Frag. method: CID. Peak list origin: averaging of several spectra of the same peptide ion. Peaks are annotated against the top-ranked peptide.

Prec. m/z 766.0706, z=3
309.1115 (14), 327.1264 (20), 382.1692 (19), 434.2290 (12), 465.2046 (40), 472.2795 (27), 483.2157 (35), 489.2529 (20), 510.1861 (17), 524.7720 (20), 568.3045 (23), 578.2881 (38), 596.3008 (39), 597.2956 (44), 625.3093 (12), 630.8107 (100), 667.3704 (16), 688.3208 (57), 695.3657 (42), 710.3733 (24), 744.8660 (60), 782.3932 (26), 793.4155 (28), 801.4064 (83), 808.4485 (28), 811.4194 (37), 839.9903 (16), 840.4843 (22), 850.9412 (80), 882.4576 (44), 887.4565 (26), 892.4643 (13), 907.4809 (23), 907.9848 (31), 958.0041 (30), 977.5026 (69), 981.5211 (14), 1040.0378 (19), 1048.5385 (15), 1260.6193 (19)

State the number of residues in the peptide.
21 residues.

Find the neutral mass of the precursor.
Take the m/z, subtract 1.00728, multiply what remains by 3, and you get 2295.190 Da.

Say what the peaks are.
ion	m/z
y4	472.2795
y7 +PSH	793.4155
y9 +PS	977.5026
y9++	489.2529
y10 +A	1048.5385
y10++	524.7720
y12 +PD	1260.6193
y12++	630.8107
y13++ +D	688.3208
y14++ +I	744.8660
y15++ +L	801.4064
y16++ +V	850.9412
y17++ +L	907.4809
y18++ +T	958.0041
b3 +AFY	382.1692
b4 +T	483.2157
b5 +L	596.3008
b6 +V	695.3657
b7 +L	808.4485
b4-H2O	465.2046
b5-H2O	578.2881
a5	568.3045
a6	667.3704
y17++ isotope	907.9848

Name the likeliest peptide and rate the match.
AFYTLVLIDPDAPSPSHPSLR (prob. 99%)

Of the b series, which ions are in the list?
b3, b4, b5, b6 and b7.

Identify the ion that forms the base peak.
m/z 630.8107 = y12++; the last 12 residues (PDAPSPSHPSLR), charge 2+.